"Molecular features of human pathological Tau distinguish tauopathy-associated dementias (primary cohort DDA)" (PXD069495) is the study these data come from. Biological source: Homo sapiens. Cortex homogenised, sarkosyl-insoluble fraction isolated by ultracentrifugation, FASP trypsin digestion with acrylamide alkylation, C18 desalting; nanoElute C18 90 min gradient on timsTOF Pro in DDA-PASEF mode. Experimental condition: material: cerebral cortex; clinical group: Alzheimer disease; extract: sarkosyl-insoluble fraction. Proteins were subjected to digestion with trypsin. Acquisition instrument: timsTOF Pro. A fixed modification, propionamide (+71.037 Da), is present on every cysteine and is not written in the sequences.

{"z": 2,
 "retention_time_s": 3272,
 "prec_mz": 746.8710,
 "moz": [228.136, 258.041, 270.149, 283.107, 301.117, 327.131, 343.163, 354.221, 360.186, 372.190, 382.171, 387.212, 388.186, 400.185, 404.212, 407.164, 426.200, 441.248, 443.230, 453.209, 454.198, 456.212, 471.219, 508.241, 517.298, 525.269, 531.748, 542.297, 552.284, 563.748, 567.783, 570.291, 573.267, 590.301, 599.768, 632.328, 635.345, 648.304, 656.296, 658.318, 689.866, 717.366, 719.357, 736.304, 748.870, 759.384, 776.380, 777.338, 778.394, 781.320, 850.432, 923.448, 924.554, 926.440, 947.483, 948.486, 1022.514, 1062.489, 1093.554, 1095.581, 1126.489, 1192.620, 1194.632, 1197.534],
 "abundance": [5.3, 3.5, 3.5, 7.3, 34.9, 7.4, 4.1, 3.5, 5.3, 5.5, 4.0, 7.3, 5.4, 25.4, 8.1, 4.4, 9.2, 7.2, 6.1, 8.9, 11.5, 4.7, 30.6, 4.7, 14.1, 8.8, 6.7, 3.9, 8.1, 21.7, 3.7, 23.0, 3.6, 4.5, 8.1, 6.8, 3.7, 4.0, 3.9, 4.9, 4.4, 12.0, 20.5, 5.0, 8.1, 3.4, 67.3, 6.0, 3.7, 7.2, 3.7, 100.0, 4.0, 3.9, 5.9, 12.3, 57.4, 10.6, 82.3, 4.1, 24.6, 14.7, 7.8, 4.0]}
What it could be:
1. DGQVAVFGSDLQEK, 99%
Modifications: none
Chemical formula: C64H101N17O24
Share of listed intensity explained: 67%
Bond coverage: 9 of 13
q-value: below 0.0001
Protein match: Ubiquitin-like modifier-activating enzyme 1 (UBA1, P22314)
Residues: 452-465
Species: Homo sapiens
Observed mass: 1491.727 Da
Specificity: one end was not made by the enzyme
What each peak is: 404.212 = y3, 517.298 = y4, 632.328 = y5, 719.357 = y6, 776.380 = y7, 923.448 = y8, 1022.514 = y9, 1093.554 = y10, 1192.620 = y11, 301.117 = b3, 400.185 = b4, 471.219 = b5, 570.291 = b6, 717.366 = b7, 283.107 = b3-18, 382.171 = b4-18, 453.209 = b5-18, 454.198 = b5-17, 552.284 = b6-18, 372.190 = a4, 542.297 = a6, 228.136 = int(QV)